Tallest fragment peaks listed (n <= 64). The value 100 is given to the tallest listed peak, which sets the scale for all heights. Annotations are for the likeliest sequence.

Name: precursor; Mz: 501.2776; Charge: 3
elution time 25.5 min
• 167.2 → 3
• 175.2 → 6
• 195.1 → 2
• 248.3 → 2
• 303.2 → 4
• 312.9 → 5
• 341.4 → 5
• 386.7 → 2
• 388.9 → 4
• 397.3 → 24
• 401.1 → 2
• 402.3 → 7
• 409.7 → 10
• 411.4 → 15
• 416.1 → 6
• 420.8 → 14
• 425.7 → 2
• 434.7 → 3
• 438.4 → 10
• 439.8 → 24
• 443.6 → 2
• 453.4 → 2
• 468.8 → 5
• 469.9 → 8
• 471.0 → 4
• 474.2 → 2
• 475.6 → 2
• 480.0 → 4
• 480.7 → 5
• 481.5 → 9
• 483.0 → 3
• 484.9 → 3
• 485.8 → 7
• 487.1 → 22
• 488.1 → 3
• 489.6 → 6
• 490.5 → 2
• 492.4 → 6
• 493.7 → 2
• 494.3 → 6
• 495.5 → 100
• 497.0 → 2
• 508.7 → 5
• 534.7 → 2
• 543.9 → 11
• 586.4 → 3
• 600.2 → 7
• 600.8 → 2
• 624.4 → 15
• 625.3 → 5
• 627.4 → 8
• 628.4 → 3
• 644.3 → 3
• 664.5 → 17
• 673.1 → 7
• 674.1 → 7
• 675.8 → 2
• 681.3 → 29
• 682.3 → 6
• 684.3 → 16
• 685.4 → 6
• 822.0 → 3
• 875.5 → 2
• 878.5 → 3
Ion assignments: y1 175.2, y3 416.1, y4 487.1, y5 624.4, y6 681.3, y7++ 409.7, y8 875.5, y8++ 438.4, y11++ 586.4, b4 627.4, b5 684.3, b6++ 411.4, b7 878.5, b7++ 439.8, b9++ 543.9, b11++ 664.5, precursor-H2O+++ 495.5, y4 iso1 488.1, y5 iso1 625.3, b4 iso1 628.4, y6 iso1 682.3, b5 iso1 685.4
Suggested sequence: [TMT6plex]-TAPQGHGHAIQR
Est. probability: 99%
Lower-ranked matches: none
Theoretical neutral mass: 1500.8112 Da; Error: -0.2 ppm; Matched intensity: 61%; Cleavages seen: 8 of 11; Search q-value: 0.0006; Measured neutral mass: 1500.811 Da

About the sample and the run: Organism: Paratrimastix pyriformis. Sample conditions: material: cells; tmt channels: differential centrifugation subcellular fractions (LOPIT). Protease used: trypsin. Acquisition details: instrument Orbitrap Fusion, fragmentation CID. Expect fragment mass errors of up to 0.5 m/z.